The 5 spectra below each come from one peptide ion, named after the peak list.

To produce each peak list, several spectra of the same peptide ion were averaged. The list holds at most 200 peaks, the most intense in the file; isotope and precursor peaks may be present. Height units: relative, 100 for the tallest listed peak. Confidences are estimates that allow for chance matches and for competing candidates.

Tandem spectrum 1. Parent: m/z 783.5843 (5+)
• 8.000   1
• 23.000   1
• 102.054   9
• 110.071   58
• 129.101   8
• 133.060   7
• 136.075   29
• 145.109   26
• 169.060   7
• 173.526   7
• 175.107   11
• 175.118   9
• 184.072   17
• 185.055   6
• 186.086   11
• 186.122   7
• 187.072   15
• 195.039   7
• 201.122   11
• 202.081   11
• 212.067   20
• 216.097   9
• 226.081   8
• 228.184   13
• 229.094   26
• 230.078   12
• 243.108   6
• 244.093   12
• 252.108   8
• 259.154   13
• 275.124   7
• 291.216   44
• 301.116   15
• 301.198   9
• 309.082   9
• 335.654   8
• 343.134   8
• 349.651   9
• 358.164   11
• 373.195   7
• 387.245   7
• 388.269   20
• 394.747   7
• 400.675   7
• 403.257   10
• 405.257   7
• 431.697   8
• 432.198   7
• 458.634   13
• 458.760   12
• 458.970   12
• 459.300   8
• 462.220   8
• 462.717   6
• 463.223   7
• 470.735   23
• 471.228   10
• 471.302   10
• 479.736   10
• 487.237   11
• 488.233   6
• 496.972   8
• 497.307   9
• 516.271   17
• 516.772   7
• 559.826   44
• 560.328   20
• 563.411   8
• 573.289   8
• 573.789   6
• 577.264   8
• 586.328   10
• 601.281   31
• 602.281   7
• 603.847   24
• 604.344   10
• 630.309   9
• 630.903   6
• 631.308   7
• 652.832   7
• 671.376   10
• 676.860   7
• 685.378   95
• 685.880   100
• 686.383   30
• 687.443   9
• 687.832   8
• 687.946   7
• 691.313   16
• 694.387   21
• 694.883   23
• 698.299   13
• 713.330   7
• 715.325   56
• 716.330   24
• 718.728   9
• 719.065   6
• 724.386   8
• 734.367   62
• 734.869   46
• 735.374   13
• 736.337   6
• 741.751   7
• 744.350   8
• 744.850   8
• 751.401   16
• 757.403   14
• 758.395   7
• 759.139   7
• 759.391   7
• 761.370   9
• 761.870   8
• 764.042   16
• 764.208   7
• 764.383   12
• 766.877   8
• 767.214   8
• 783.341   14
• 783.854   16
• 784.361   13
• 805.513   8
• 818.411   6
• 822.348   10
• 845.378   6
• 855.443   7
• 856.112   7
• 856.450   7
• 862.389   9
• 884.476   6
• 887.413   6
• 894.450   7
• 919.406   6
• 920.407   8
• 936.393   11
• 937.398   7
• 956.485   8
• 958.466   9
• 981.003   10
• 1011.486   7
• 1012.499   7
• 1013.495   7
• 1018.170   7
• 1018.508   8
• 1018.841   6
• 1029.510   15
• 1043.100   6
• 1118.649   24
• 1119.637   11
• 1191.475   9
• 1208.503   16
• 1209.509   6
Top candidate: [iTRAQ4plex]-NNNNNFGEGQDIQNIHHNVYNNTPTDQNK[iTRAQ4plex]K[iTRAQ4plex] 90%
Ions assigned: immonium H at 110.07; b5 at 715.33; y1 at 291.22; y7++ at 559.83; b4 at 601.28; immonium Y at 136.08; intact tag at 145.11; b5 iso1 at 716.33; y7 at 1118.65; y7++ iso1 at 560.33; int. GQD at 301.12; b1 at 259.15; b5-NH3 at 698.30; int. GEG at 244.09; y7 iso1 at 1119.64; b3 at 487.24; y4++ at 403.26; y14++ at 981.00; immonium E at 102.05; b6 at 862.39; int. NNN at 343.13; y2 at 563.41; y10++ at 724.39; y4 at 805.51; a4 at 573.29; y24+++ iso1 at 1018.51; int. GEG-H2O at 226.08; y19+++ at 856.11; y12++ at 855.44; y20+++ at 894.45; b4 iso1 at 602.28; y24+++ at 1018.17; y4-NH3++ at 394.75; y19+++ iso1 at 856.45; b2 at 373.20; int. HHNV at 488.23; y24+++ iso2 at 1018.84; b7 at 919.41; y18+++ at 818.41; b6-NH3 at 845.38

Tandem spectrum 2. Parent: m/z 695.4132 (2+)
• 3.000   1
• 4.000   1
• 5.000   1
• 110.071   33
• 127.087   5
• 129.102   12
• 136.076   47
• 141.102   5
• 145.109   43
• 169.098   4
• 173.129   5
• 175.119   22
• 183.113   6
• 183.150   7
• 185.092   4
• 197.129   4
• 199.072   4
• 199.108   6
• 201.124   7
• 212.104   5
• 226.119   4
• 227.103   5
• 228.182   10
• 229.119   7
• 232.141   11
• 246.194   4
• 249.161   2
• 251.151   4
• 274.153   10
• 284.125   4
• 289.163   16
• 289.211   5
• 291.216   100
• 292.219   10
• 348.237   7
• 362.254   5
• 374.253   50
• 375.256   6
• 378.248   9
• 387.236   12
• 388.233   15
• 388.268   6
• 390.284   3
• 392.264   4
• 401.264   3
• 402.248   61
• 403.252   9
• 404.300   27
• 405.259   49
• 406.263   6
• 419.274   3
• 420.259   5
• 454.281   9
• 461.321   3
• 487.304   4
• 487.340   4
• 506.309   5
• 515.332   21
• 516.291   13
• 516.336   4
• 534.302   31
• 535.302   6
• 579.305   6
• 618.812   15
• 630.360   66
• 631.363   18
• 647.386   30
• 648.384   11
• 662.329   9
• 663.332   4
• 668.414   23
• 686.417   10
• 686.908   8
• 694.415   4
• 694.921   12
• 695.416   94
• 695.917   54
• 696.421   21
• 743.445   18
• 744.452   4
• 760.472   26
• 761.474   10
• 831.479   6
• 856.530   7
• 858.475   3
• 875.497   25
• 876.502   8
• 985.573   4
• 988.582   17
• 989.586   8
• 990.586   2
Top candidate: [iTRAQ4plex]-SGIIDIIENK[iTRAQ4plex] 99%
Ions assigned: y1 at 291.22; precursor++ at 695.42; b5 at 630.36; b3 at 402.25; precursor++ iso1 at 695.92; a3 at 374.25; y2 at 405.26; intact tag at 145.11; y3 at 534.30; y4 at 647.39; y5 at 760.47; y6 at 875.50; b4 at 515.33; precursor++ iso2 at 696.42; b6 at 743.45; b5 iso1 at 631.36; y7 at 988.58; b2 at 289.16; y2-NH3 at 388.23; y3-H2O at 516.29; b1 at 232.14; y4 iso1 at 648.38; precursor-H2O++ at 686.42; y5 iso1 at 761.47; y1 iso1 at 292.22; b3 iso1 at 403.25; y6 iso1 at 876.50; y7 iso1 at 989.59; precursor-NH3++ at 686.91; int. ID at 229.12; b7 at 856.53; int. ID-CO at 201.12; y3 iso1 at 535.30; y2 iso1 at 406.26; a3 iso1 at 375.26; b4 iso1 at 516.34; b6 iso1 at 744.45; a4 at 487.34; b8 at 985.57; y6-NH3 at 858.48; y7 iso2 at 990.59

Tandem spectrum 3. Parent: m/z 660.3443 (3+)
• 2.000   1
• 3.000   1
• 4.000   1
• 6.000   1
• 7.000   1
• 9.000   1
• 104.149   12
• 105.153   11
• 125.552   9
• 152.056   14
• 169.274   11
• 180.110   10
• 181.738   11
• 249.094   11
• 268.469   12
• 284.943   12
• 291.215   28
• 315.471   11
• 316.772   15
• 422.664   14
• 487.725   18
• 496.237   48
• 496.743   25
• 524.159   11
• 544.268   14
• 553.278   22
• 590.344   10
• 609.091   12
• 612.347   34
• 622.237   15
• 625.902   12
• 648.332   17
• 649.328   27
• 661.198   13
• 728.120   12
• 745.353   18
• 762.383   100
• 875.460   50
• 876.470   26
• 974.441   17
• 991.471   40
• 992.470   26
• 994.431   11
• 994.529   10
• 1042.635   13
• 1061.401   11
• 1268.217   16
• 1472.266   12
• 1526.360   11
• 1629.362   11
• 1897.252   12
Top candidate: [iTRAQ4plex]-NINYNNNLINNNEK[iTRAQ4plex] 90%
Ions assigned: y5 at 762.38; y6 at 875.46; b7 at 991.47; y1 at 291.22; b4 at 649.33; b7 iso1 at 992.47; y6 iso1 at 876.47; b5-H2O at 745.35; b7-NH3 at 974.44; y4 at 648.33

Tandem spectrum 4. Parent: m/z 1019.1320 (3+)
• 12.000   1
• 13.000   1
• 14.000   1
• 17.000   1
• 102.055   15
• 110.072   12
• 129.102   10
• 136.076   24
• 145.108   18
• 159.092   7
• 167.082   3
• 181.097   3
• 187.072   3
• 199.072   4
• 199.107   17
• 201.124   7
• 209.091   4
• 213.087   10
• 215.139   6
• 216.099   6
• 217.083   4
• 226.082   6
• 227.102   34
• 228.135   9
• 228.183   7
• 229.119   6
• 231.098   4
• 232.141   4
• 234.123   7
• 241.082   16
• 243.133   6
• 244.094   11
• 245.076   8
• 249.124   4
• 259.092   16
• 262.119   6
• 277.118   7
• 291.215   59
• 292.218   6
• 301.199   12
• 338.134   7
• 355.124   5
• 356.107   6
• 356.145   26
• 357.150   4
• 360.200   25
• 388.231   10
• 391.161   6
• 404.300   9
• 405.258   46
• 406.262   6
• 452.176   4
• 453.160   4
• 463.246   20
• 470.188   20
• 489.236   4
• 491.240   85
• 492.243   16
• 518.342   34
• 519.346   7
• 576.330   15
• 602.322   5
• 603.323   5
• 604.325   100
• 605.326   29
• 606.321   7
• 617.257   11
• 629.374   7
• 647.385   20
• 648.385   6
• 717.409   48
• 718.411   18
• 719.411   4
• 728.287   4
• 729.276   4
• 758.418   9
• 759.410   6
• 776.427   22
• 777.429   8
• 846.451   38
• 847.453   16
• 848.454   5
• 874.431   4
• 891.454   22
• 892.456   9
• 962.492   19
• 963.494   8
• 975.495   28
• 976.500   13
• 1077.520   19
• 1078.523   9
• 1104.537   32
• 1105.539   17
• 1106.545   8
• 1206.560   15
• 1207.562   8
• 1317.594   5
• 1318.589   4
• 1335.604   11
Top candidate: [iTRAQ4plex]-SQMILEEEPEENFEEDADEELNK[iTRAQ4plex] 99%
Ions assigned: b4 at 604.33; b3 at 491.24; y1 at 291.22; b5 at 717.41; y2 at 405.26; b6 at 846.45; int. EP at 227.10; y3 at 518.34; b8 at 1104.54; b4 iso1 at 605.33; b7 at 975.50; int. EEP at 356.15; b2 at 360.20; y6 at 891.45; y5 at 776.43; y4 at 647.39; int. PEEN at 470.19; a3 at 463.25; y7 at 962.49; y8 at 1077.52; intact tag at 145.11; b5 iso1 at 718.41; b8 iso1 at 1105.54; int. EP-CO at 199.11; int. EE at 259.09; b3 iso1 at 492.24; int. EE-H2O at 241.08; b6 iso1 at 847.45; immonium E at 102.06; a4 at 576.33; y9 at 1206.56; b7 iso1 at 976.50; y10 at 1335.60; int. EN at 244.09; int. PEENF at 617.26; y2-NH3 at 388.23; y5-H2O at 758.42; y8 iso1 at 1078.52; int. LN at 228.14; y6 iso1 at 892.46; y7 iso1 at 963.49; y9 iso1 at 1207.56; y5 iso1 at 777.43; b8 iso2 at 1106.55; int. ED at 245.08; b4 iso2 at 606.32; int. FE at 277.12; y3 iso1 at 519.35; int. EEP-H2O at 338.13; int. NF-CO at 234.12; y4-H2O at 629.37; y4 iso1 at 648.39; y1 iso1 at 292.22; y2 iso1 at 406.26; int. LE at 243.13; int. EN-CO at 216.10; int. EN-H2O at 226.08; int. ENF at 391.16; int. LE-CO at 215.14; y5-H2O iso1 at 759.41; int. NF at 262.12; b6 iso2 at 848.45; y10-H2O at 1317.59; int. FE-CO at 249.12; int. ED-CO at 217.08; b5 iso2 at 719.41; int. EEP iso1 at 357.15; int. EP-H2O at 209.09; y10-H2O iso1 at 1318.59; b1 at 232.14; y6-NH3 at 874.43; int. EE-CO at 231.10; int. DA at 187.07

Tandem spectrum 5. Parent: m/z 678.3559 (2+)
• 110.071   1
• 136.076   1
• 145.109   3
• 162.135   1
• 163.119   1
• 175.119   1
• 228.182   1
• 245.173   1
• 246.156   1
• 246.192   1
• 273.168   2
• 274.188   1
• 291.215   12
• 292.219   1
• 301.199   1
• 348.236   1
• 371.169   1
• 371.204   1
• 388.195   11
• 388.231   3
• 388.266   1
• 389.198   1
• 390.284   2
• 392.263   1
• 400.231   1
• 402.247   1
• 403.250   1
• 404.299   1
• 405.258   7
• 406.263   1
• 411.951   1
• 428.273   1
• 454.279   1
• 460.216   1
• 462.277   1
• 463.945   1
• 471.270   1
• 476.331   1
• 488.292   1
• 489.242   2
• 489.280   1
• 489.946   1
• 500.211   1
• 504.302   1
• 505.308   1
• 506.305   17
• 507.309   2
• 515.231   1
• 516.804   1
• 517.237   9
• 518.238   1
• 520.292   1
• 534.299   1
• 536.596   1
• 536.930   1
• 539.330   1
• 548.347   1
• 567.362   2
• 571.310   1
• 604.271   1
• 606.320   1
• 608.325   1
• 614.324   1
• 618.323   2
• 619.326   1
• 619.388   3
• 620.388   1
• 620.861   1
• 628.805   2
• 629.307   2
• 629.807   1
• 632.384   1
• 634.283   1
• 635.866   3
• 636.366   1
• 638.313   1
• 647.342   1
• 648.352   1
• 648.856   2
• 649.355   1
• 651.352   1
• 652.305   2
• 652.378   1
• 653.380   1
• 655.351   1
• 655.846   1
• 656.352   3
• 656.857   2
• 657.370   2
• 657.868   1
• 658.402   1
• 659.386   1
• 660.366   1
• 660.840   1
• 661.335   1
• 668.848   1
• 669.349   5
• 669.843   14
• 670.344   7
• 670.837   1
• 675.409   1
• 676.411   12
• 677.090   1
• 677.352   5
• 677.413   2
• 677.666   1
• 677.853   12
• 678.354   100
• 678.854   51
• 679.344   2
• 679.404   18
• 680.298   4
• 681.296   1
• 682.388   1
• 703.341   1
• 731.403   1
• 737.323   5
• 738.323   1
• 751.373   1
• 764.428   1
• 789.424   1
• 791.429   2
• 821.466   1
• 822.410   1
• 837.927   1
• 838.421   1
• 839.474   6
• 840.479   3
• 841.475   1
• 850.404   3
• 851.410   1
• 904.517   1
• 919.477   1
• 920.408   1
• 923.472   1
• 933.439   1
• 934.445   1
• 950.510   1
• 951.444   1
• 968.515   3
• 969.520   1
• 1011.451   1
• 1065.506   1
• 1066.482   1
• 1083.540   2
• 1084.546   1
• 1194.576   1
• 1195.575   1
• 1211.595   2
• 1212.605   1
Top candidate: [iTRAQ4plex]-QDEYGITNK[iTRAQ4plex] 99%
Ions assigned: precursor++ at 678.35; precursor++ iso1 at 678.85; y3 at 506.31; precursor-NH3++ at 669.84; y1 at 291.22; y5 at 676.41; b2 at 388.20; b3 at 517.24; precursor-NH3++ iso1 at 670.34; y2 at 405.26; y6 at 839.47; precursor-H2O++ at 669.35; b5 at 737.32; b4 at 680.30; intact tag at 145.11; b6 at 850.40; y7 at 968.52; y2-NH3 at 388.23; y4 at 619.39; y6 iso1 at 840.48; a4 at 652.31; y3 iso1 at 507.31; precursor++ iso2 at 679.34; a3 at 489.24; y5 iso1 at 677.41; y8 at 1083.54; b1 at 273.17; b3 iso1 at 518.24; y7 iso1 at 969.52; b5 iso1 at 738.32; b2 iso1 at 389.20; a6 at 822.41; b6 iso1 at 851.41; y1 iso1 at 292.22; b2-NH3 at 371.17; y3-NH3 at 489.28; y7-H2O at 950.51; b4 iso1 at 681.30; b7 at 951.44; precursor-NH3++ iso2 at 670.84; y8 iso1 at 1084.55; y2 iso1 at 406.26; immonium Y at 136.08; b7-H2O at 933.44; y3-H2O at 488.29; a1 at 245.17; y5-NH3 at 659.39; y4 iso1 at 620.39; y5-H2O at 658.40; b3-NH3 at 500.21; y6-H2O at 821.47; y1-NH3 at 274.19; b7-H2O iso1 at 934.45; y6 iso2 at 841.48

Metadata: Biological source: Plasmodium falciparum. Spectra were acquired by HCD fragmentation.